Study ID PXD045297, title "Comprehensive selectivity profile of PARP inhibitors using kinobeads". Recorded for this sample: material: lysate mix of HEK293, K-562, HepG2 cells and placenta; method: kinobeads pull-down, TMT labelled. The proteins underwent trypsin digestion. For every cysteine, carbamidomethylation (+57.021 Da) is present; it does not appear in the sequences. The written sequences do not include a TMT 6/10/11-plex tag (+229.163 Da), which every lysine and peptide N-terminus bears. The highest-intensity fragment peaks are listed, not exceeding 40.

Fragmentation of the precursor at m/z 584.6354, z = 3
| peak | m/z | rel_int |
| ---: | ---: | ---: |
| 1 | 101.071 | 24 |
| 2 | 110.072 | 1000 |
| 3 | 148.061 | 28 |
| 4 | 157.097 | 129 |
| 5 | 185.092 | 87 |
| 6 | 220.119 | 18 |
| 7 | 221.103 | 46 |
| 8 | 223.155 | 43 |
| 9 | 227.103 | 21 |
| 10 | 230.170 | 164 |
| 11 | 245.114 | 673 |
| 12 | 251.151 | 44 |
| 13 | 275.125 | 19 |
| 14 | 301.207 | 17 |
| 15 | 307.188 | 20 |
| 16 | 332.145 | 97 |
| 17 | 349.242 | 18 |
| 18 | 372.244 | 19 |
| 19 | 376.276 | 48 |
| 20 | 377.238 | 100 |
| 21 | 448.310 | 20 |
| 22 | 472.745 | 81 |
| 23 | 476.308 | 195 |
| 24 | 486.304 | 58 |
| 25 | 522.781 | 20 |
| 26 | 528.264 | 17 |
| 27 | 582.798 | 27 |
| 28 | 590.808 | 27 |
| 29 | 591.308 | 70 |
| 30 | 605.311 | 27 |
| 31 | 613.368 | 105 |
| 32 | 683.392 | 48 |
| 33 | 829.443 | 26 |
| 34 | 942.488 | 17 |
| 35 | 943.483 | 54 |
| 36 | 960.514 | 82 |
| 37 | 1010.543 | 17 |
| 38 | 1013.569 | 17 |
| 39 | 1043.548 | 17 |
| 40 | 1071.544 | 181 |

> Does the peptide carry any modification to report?
No, none.

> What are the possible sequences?
FVHSENQHLVSPE (confidence 99%)

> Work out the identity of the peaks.
101.071 -> imm Q | 110.072 -> imm H | 148.061 -> y1 | 157.097 -> internal-SP-28 | 185.092 -> internal-SP | 223.155 -> internal-HL-28 | 227.103 -> y2-18 | 230.170 -> intact tag | 245.114 -> y2 | 251.151 -> internal-HL | 307.188 -> b3^2+ | 332.145 -> y3 | 349.242 -> a1 | 377.238 -> b1 | 448.310 -> a2 | 476.308 -> b2 | 613.368 -> b3 | 829.443 -> b5 | 943.483 -> b6 | 1043.548 -> a7 | 1071.544 -> b7

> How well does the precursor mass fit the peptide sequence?
The theoretical value, m/z 584.6353, yields a relative error of +0.1 ppm.

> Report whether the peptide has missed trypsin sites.
Zero.

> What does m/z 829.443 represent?
That peak, m/z 829.443, is b5: the first 5 residues (FVHSE), charge 1+.

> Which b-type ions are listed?
b1, b2, b3, b5, b6 and b7.